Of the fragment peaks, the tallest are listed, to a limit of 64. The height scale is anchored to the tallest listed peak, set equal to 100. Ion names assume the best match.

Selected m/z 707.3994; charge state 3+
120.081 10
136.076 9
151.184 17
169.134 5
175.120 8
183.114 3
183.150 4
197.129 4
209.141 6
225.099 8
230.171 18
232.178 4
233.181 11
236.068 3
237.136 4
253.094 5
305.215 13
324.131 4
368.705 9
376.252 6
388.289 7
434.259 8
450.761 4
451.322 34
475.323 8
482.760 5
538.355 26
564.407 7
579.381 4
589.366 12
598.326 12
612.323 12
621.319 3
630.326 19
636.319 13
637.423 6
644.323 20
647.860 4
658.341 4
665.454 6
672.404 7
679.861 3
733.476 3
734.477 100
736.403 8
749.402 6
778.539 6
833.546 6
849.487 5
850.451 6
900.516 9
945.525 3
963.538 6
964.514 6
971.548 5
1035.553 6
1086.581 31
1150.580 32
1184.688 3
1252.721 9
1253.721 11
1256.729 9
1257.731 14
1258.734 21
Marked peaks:
* 169.134 = internal VP-CO
* 197.129 = internal VP
* 209.141 = internal HV-CO
* 225.099 = internal DH-CO
* 237.136 = internal HV
* 253.094 = internal DH
* 305.215 = cleaved tag
* 324.131 = internal ADH
* 376.252 = b1
* 451.322 = y1
* 475.323 = b2
* 538.355 = y2
* 589.366 = b3
* 637.423 = y3
* 644.323 = b9(2+)
* 672.404 = b4-CH4SO
* 734.477 = y4
* 736.403 = b4
* 833.546 = y5
* 849.487 = b5
* 900.516 = b6-CH4SO
* 964.514 = b6
* 971.548 = b7-CH4SO
* 1035.553 = b7
* 1086.581 = b8-CH4SO
* 1150.580 = b8
Hits: {"(tmtpro)-AVNM(ox)LDADHVPVSK(tmtpro)": "99%"}
Precursor mass error: +8.1 ppm | Matched intensity: 55% | Backbone bonds with an ion: 13 of 13 | Protein: Plakophilin-2 (Pkp2, Q9CQ73) | Location: 314-327 | Order not fixed by the main ion series: none

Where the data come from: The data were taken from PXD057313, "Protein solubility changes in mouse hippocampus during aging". Source organism: Mus musculus. Recorded for this sample: run type: fraction series; material: hippocampus; fraction: 40. The proteins were cleaved with trypsin. The peptide ions were fragmented by HCD; the mass spectrometer was Orbitrap Exploris 480.